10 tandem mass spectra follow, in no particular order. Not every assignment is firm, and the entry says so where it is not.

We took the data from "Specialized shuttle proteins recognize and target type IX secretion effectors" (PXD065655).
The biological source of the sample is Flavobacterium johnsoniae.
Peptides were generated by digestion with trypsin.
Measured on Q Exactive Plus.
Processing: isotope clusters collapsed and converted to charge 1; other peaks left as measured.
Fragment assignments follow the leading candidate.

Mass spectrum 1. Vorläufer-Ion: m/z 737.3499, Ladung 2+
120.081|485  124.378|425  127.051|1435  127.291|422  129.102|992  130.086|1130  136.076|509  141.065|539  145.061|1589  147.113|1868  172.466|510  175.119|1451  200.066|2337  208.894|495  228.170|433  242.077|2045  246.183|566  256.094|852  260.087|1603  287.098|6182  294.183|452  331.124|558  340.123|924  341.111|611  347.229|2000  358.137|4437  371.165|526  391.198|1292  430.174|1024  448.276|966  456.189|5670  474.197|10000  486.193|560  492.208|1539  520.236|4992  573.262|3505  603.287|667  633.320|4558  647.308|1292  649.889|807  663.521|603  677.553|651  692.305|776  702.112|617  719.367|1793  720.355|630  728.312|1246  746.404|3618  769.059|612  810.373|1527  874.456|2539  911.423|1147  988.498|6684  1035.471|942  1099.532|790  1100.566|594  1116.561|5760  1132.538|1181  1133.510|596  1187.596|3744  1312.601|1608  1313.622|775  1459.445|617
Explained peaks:
m/z 175.119: y1
m/z 391.198: y3
m/z 520.236: y4
m/z 633.320: y5
m/z 746.404: y6
m/z 874.456: y7
m/z 988.498: y8
m/z 1116.561: y9
m/z 1187.596: y10
m/z 287.098: b2
m/z 358.137: b3
m/z 486.193: b4
m/z 1099.532: y9-NH3
m/z 340.123: b3-H2O
m/z 341.111: b3-NH3
m/z 145.061: a1
m/z 371.165: internal QNQ
Best match: D(cam)NAQNQLLESER (confidence 45%); else (cam)-DNAQNQLLESER (confidence 25%)

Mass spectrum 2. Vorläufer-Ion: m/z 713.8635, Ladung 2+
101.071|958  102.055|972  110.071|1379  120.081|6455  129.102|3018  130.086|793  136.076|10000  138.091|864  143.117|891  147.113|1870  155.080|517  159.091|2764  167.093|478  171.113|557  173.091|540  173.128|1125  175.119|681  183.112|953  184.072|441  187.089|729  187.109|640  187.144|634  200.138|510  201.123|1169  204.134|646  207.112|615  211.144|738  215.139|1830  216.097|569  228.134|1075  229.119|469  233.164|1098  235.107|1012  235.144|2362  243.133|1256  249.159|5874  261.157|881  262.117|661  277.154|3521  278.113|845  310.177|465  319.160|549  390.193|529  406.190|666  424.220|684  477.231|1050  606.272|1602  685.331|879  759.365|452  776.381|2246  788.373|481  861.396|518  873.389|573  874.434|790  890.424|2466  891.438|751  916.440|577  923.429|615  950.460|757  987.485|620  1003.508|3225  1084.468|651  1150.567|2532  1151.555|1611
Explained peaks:
m/z 147.113: y1
m/z 319.160: y2
m/z 406.190: y3
m/z 477.231: y4
m/z 606.272: y5
m/z 776.381: y7
m/z 890.424: y8
m/z 1003.508: y9
m/z 1150.567: y10
m/z 277.154: b2
m/z 424.220: b3
m/z 129.102: y1-H2O
m/z 130.086: y1-NH3
m/z 759.365: y7-NH3
m/z 873.389: y8-NH3
m/z 249.159: a2
m/z 143.117: internal GI-CO
m/z 171.113: internal GI
m/z 200.138: internal LN-CO
m/z 215.139: internal IE-CO
m/z 228.134: internal LN
m/z 233.164: internal FL-CO
m/z 243.133: internal IE
m/z 261.157: internal FL
m/z 102.055: E immonium
m/z 120.081: F immonium
m/z 136.076: Y immonium
Best match: IYFLNGIEASD(cam)K (confidence 75%)

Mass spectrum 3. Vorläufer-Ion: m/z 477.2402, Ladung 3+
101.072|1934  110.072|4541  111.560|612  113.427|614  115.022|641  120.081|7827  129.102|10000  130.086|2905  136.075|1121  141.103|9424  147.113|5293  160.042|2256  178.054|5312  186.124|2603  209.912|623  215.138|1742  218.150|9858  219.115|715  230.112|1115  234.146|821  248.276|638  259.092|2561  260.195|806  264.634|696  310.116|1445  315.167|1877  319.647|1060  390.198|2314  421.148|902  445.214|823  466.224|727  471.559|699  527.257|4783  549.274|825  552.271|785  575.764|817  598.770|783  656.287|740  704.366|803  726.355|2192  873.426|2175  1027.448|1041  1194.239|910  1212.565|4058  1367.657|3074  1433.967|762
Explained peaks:
m/z 147.113: y1
m/z 218.150: y2
m/z 390.198: y4
m/z 527.257: y5
m/z 726.355: y7
m/z 873.426: y8
m/z 186.124: b1
m/z 315.167: b2
m/z 704.366: b5
m/z 549.274: b9(2+)
m/z 1212.565: b10
m/z 129.102: y1-H2O
m/z 130.086: y1-NH3
m/z 319.647: y6-NH3(2+)
m/z 219.115: internal FA
m/z 259.092: internal EE
m/z 310.116: internal HGD
m/z 101.072: Q immonium
m/z 110.072: H immonium
m/z 120.081: F immonium
Best match: (cam)-KEEIFAQHGDAK (confidence 35%); else K(cam)EEIFAQHGDAK (confidence 30%); else KE(cam)EIFAQHGDAK (confidence 10%)

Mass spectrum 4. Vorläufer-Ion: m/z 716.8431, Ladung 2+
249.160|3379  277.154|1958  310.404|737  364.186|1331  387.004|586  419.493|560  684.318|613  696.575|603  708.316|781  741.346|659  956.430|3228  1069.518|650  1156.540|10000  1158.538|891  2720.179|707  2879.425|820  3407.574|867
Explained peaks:
m/z 956.430: y8
m/z 1069.518: y9
m/z 1156.540: y10
m/z 277.154: b2
m/z 364.186: b3
m/z 249.160: a2
Best match: YLSLTDYS(fo)LDSK (confidence 15%); else YLSLTDYSLDS(fo)K (confidence 15%); else YLSLT(fo)DYSLDSK (confidence 10%)

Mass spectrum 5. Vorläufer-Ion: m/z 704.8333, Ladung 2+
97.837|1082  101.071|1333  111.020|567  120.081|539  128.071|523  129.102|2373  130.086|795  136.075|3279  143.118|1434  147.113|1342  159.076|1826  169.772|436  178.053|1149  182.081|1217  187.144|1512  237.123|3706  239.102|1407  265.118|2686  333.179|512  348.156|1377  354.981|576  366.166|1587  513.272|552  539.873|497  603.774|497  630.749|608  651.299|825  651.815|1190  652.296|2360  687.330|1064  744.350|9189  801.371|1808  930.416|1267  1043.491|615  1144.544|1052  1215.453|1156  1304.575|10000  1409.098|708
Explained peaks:
m/z 147.113: y1
m/z 333.179: y3
m/z 744.350: y7
m/z 930.416: y8
m/z 1043.491: y9
m/z 1144.544: y10
m/z 265.118: b2
m/z 366.166: b3
m/z 129.102: y1-H2O
m/z 130.086: y1-NH3
m/z 348.156: b3-H2O
m/z 237.123: a2
m/z 101.071: Q immonium
m/z 136.075: Y immonium
Best match: TYTIE(cam)PAQDGEK (confidence 65%); else TYTIEPAQD(cam)GEK (confidence 5%)

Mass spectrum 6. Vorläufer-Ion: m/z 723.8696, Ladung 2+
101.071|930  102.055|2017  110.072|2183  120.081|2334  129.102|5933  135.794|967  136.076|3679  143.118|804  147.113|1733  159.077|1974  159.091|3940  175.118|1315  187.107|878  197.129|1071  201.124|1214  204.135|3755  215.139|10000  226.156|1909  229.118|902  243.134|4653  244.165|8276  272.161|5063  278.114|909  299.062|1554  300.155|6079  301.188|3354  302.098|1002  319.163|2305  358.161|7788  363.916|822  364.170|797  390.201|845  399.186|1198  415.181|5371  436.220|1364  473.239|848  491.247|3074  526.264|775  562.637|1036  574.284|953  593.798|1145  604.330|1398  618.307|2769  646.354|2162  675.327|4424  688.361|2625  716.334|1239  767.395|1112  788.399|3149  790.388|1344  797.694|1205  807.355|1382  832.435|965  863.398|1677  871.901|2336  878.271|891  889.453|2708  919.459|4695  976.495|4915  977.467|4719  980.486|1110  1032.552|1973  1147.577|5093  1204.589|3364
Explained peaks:
m/z 147.113: y1
m/z 244.165: y2
m/z 574.284: y5
m/z 675.327: y6
m/z 976.495: y9
m/z 243.134: b2
m/z 358.161: b3
m/z 129.102: y1-H2O
m/z 226.156: y2-H2O
m/z 399.186: y3-NH3
m/z 593.798: y11-H2O(2+)
m/z 215.139: a2
m/z 102.055: E immonium
Best match: LEDLSTITSAD(cam)PK (confidence 45%); else LE(cam)DLSTITSADPK (confidence 15%); else (cam)-LEDLSTITSADPK (confidence 10%)

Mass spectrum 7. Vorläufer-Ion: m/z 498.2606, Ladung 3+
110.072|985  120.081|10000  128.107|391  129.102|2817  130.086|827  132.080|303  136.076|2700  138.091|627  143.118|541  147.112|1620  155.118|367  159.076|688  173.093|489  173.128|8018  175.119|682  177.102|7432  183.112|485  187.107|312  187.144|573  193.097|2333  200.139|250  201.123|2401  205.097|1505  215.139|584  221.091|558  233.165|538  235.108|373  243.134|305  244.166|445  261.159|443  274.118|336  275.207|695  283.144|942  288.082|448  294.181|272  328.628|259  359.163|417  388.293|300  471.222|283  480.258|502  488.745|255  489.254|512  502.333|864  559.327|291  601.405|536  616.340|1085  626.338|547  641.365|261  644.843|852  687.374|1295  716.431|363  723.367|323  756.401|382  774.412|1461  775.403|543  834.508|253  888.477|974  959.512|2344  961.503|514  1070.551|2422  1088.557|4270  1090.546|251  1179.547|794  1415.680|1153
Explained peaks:
m/z 147.112: y1
m/z 275.207: y2
m/z 388.293: y3
m/z 502.333: y4
m/z 601.405: y5
m/z 716.431: y6
m/z 888.477: y7
m/z 959.512: y8
m/z 480.258: y8(2+)
m/z 1088.557: y9
m/z 644.843: y11(2+)
m/z 205.097: b2
m/z 129.102: y1-H2O
m/z 130.086: y1-NH3
m/z 1070.551: y9-H2O
m/z 274.118: b3-H2O
m/z 177.102: a2
m/z 173.128: internal SI-CO
m/z 183.112: internal SI-H2O
m/z 201.123: internal SI
m/z 215.139: internal IE-CO
m/z 235.108: internal FS
m/z 243.134: internal IE
m/z 288.082: internal D(cam)D
m/z 120.081: F immonium
Best match: GFSIEAD(cam)DVNLKK (confidence 70%)

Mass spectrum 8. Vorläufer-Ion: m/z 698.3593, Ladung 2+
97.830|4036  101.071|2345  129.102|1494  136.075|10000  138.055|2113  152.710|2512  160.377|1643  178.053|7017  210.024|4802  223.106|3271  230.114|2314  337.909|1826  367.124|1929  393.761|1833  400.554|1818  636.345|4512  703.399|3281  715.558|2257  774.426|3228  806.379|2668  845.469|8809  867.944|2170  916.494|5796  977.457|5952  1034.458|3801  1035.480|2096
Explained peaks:
m/z 703.399: y6
m/z 774.426: y7
m/z 845.469: y8
m/z 916.494: y9
m/z 129.102: y1-H2O
m/z 223.106: a2
m/z 101.071: Q immonium
m/z 136.075: Y immonium
Best match: YSTQAAAS(fo)ITNIK (confidence 25%); else YSTQAAASIT(fo)NIK (confidence 15%)

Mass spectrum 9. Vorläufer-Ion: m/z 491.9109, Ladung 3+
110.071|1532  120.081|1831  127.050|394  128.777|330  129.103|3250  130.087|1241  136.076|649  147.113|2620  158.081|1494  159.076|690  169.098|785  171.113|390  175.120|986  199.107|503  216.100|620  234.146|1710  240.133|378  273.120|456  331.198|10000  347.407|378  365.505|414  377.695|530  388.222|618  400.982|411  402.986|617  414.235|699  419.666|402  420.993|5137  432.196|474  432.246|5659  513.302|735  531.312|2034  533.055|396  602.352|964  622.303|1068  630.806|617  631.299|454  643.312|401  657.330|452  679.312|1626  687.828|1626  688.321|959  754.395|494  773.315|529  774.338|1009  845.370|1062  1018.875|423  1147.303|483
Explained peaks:
m/z 147.113: y1
m/z 234.146: y2
m/z 331.198: y3
m/z 432.246: y4
m/z 531.312: y5
m/z 602.352: y6
m/z 630.806: y11(2+)
m/z 687.828: y12(2+)
m/z 643.312: b5
m/z 129.103: y1-H2O
m/z 130.087: y1-NH3
m/z 414.235: y4-H2O
m/z 513.302: y5-H2O
m/z 679.312: y12-NH3(2+)
m/z 171.113: internal AV
m/z 199.107: internal TP
Best match: VNEKD(cam)DNAVTPSK (confidence 30%); else VNE(cam)KDDNAVTPSK (confidence 25%); else VNEKDD(cam)NAVTPSK (confidence 10%); else VNEK(cam)DDNAVTPSK (confidence 5%)

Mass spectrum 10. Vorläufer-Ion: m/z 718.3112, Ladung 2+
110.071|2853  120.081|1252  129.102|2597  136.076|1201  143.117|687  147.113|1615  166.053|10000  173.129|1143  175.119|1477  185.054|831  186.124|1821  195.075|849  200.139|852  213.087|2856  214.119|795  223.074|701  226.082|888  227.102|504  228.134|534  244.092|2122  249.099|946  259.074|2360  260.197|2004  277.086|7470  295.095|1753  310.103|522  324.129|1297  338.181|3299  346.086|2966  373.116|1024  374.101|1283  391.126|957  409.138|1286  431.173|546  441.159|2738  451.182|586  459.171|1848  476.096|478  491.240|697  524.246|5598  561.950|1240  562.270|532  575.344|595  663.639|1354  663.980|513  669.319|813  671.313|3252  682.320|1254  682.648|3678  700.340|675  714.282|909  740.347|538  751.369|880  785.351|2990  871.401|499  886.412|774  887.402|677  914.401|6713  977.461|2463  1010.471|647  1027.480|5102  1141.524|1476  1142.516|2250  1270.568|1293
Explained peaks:
m/z 166.053: y1
m/z 295.095: y2
m/z 409.138: y3
m/z 338.181: b3
m/z 524.246: b4
m/z 671.313: b5
m/z 785.351: b6
m/z 914.401: b7
m/z 1027.480: b8
m/z 1141.524: b9
m/z 1270.568: b10
m/z 277.086: y2-H2O
m/z 391.126: y3-H2O
m/z 173.129: a2
m/z 200.139: internal LN-CO
m/z 226.082: internal NE-H2O
m/z 228.134: internal LN
m/z 244.092: internal NE
m/z 324.129: internal HE(cam)
m/z 110.071: H immonium
m/z 120.081: F immonium
Best match: SLHE(cam)FNELNEM(ox) (confidence 70%)